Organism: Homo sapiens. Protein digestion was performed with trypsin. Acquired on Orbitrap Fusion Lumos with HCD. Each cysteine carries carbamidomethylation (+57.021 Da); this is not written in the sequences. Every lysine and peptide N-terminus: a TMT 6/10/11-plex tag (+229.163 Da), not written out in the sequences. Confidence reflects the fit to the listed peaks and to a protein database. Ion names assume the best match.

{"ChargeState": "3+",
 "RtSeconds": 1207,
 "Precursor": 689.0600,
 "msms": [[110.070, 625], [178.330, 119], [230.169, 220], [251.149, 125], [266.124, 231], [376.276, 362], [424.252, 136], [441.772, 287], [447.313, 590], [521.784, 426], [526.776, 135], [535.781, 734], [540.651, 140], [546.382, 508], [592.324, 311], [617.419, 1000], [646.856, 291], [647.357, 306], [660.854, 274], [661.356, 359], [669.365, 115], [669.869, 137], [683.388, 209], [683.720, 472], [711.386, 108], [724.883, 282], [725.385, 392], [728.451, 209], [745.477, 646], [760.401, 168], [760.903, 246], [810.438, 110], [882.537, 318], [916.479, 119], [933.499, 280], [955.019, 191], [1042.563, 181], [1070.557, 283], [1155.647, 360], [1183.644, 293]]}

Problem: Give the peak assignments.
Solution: 617.419 [y4], 535.781 [b8++], 745.477 [y5], 110.070 [H immonium], 447.313 [y2], 546.382 [y3], 683.720 [precursor-NH3+++ isotope], 725.385 [b11++ isotope], 376.276 [y1], 1155.647 [a9], 661.356 [b10++ isotope], 882.537 [y6], 592.324 [b9++], 1183.644 [b9], 441.772 [y6++], 1070.557 [b8], 724.883 [b11++], 933.499 [b7], 660.854 [b10++], 760.903 [b12++ isotope], 266.124 [int HQ], 230.169 [intact tag], 728.451 [y5-NH3], 683.388 [precursor-NH3+++], 1042.563 [a8], 760.401 [b12++], 526.776 [b8-H2O++], 251.149 [int HL]

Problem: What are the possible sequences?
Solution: {"RGSNTTSHLHQAVAK": "99%"}

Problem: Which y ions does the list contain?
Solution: y1, y2, y3, y4, y5 and y6.

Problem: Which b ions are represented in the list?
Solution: b7, b8, b9, b10, b11 and b12.

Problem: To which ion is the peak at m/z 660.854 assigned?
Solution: The ion observed at m/z 660.854 is b10++. It represents the first 10 residues (RGSNTTSHLH), charge 2+.

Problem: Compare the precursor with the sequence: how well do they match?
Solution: The m/z should be 689.0604 in theory, so the error is -0.6 ppm.